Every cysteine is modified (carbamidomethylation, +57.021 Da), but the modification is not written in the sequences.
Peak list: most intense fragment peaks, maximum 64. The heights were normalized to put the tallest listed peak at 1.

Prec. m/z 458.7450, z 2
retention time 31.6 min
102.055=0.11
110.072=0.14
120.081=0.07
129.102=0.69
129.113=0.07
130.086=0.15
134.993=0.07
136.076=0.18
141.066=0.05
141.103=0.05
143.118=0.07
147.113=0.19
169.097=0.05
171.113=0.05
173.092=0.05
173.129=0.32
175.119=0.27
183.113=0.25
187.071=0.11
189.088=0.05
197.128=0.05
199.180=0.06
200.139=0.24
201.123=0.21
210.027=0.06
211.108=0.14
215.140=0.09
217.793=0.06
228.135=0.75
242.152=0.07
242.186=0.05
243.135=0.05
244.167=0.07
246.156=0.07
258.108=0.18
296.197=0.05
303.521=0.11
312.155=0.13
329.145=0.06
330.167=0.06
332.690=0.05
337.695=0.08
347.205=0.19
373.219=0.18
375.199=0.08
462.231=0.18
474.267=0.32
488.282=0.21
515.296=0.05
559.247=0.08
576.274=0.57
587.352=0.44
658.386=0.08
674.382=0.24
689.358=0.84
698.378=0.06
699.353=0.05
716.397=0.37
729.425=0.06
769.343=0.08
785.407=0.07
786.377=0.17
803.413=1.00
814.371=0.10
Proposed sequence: ININDTAR
Posterior probability: 0.99
Chemical formula: C37H65N13O14
Theoretical neutral mass: 915.4774 Da
Error: -2.1 ppm
Matched intensity: 33%
Bonds covered: 6 of 7
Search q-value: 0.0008
Measured neutral mass: 915.475 Da
Stretches of unproven order: I1-N2
Annotation: y1 175.12, y2 246.16, y3 347.21, y4 462.23, y5 576.27, y6 689.36, b2 228.14, y5-NH3 559.25, y7-NH3 786.38, b2-NH3 211.11, a2 200.14, internal-TA 173.09, immonium R 129.11

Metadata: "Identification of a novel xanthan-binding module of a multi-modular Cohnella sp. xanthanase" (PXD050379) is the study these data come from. Sampled organism(s): Cohnella sp. The sample: strain: 56 VKM B-36720; genome: JAZDQE000000000; material: culture supernatant (secretome); extract: in-gel tryptic digest. The protease here was trypsin. The instrument was Q Exactive HF, and the fragmentation method was HCD.